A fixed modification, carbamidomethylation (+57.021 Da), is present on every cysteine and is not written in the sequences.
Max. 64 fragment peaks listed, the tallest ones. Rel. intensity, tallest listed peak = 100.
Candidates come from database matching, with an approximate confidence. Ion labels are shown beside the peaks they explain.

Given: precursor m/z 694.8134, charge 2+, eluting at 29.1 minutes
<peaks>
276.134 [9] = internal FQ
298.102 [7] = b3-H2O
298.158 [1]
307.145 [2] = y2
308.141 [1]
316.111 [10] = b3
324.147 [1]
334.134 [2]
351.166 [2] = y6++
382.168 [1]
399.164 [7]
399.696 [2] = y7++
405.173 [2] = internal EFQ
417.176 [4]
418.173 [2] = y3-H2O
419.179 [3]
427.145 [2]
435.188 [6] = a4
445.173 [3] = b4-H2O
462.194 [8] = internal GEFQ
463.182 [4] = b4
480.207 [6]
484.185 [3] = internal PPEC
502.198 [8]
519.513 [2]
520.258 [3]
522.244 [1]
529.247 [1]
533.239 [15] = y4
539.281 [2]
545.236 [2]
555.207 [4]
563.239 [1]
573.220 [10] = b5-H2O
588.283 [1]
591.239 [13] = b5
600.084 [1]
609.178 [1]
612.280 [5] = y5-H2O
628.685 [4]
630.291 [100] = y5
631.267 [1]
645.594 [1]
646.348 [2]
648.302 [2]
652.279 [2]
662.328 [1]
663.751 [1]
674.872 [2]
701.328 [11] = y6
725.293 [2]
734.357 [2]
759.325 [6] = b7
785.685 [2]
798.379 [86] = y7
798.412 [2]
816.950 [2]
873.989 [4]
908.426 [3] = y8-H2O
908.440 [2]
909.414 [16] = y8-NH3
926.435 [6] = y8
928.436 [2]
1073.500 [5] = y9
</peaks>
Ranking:
1. EGEFQPAPPECK (prob. 99%)
Modifications: only the fixed ones
Molecular formula: C60H89N15O21S
Calculated mass: 1387.6078 Da
Share of listed intensity explained: 79%
Bonds covered: 7 of 11
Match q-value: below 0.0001
Observed mass: 1387.612 Da

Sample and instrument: Protein digestion was performed with trypsin. Data acquired on timsTOF Pro.